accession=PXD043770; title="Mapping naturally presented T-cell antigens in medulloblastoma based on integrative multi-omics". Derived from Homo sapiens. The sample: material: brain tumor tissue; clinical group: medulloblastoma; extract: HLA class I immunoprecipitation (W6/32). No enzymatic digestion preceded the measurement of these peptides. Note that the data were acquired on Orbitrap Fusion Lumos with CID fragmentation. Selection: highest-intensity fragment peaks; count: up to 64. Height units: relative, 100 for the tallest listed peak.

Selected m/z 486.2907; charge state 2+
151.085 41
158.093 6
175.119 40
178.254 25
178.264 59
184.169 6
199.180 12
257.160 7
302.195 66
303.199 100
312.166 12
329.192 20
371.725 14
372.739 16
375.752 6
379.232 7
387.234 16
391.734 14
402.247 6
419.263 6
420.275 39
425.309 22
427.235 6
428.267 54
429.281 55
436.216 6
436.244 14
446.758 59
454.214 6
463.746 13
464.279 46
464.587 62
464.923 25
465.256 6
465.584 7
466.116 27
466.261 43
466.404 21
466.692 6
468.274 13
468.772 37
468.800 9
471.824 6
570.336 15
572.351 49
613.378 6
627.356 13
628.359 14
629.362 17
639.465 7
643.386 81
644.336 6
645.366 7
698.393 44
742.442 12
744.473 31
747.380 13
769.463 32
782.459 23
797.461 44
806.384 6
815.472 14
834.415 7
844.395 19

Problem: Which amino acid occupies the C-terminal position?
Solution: R (arginine).

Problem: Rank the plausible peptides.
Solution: ATRAGLQVR
Est. probability: 0.99

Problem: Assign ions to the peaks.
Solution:
- 175.119: y1
- 402.247: y3
- 572.351: y5
- 643.386: y6
- 329.192: b3
- 570.336: b6
- 698.393: b7
- 797.461: b8
- 158.093: y1-NH3
- 257.160: y2-NH3
- 782.459: y7-NH3
- 391.734: y7-NH3++
- 312.166: b3-NH3
- 769.463: a8